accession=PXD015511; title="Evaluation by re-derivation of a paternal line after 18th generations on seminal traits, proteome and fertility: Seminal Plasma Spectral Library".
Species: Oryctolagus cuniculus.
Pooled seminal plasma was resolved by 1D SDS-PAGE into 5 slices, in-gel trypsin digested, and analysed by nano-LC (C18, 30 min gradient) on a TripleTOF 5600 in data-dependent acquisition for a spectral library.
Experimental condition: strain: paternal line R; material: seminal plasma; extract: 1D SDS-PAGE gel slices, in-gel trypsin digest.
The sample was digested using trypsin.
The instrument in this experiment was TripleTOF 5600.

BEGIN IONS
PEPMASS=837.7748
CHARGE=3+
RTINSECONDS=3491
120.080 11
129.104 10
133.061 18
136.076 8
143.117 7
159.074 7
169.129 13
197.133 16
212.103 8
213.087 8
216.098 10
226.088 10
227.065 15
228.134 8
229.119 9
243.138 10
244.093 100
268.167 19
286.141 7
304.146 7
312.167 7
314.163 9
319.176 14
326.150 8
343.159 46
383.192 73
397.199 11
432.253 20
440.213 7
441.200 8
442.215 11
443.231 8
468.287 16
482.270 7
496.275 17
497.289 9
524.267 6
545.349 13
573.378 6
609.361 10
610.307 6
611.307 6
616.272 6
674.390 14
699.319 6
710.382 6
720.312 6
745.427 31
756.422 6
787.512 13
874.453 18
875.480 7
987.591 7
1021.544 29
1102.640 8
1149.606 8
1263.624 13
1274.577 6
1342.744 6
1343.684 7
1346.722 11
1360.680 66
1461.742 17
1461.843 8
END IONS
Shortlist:
  DQVVPVADIITPNQFEAELLSGR | 99%
Elemental formula: C111H179N29O37; Precursor error: +0.4 ppm; Bonds covered: 13 of 22; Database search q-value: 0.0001; Protein's organism: Oryctolagus cuniculus; Measured neutral mass: 2510.303 Da; Residues whose order the peaks leave open: D1-Q2, V4-I10, S21-R23
Peaks accounted for:
- b2, 244.09
- internal-PVAD, 383.19
- y12, 1360.68
- b3, 343.16
- y7, 745.43
- y9, 1021.54
- y4, 432.25
- internal-PVA, 268.17
- y8, 874.45
- y13, 1461.74
- b2-NH3, 227.07
- y6, 674.39
- y3, 319.18
- y5, 545.35
- y11, 1263.62
- immonium F, 120.08
- b2-H2O, 226.09
- a2, 216.10
- internal-PVADII, 609.36
- internal-DI, 229.12
- internal-QV, 228.13
- y10, 1149.61
- internal-PN, 212.10
- y12-NH3, 1343.68
- internal-VAD, 286.14
- internal-PNQFE, 616.27